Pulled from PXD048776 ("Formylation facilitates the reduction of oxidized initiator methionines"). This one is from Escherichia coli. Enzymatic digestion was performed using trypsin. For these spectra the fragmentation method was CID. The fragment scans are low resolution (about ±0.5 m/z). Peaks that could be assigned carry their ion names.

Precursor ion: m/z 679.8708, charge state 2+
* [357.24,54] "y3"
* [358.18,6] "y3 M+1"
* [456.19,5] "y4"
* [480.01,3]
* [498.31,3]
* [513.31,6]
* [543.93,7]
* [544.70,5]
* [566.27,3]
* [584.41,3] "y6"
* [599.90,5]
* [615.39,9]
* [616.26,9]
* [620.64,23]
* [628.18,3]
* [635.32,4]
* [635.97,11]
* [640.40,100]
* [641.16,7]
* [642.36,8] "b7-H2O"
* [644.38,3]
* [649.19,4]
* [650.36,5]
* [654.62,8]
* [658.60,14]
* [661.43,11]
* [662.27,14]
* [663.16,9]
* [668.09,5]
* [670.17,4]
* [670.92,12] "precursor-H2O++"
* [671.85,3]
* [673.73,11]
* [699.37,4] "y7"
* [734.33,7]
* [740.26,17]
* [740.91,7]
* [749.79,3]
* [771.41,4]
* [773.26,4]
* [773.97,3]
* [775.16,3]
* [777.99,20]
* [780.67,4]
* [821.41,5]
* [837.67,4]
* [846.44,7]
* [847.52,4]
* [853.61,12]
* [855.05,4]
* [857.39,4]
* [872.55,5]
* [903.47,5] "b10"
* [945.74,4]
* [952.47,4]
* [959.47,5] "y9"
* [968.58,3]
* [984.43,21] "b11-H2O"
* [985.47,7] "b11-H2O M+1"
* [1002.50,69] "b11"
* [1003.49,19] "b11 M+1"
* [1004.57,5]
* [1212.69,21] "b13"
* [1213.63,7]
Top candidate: GASLALM[+15.9949]DAGVPIK
Confidence in the match: almost certain, 99%
Molecular formula: C59H103N15O19S | Calculated monoisotopic mass: 1357.7275 Da | Precursor mass error: -0.4 ppm | Explained intensity: 36% | Bond coverage: 6 of 13 | Species: Escherichia coli | Order not fixed by the main ion series: G1-A5, L6-M7, A9-G10, P12-I13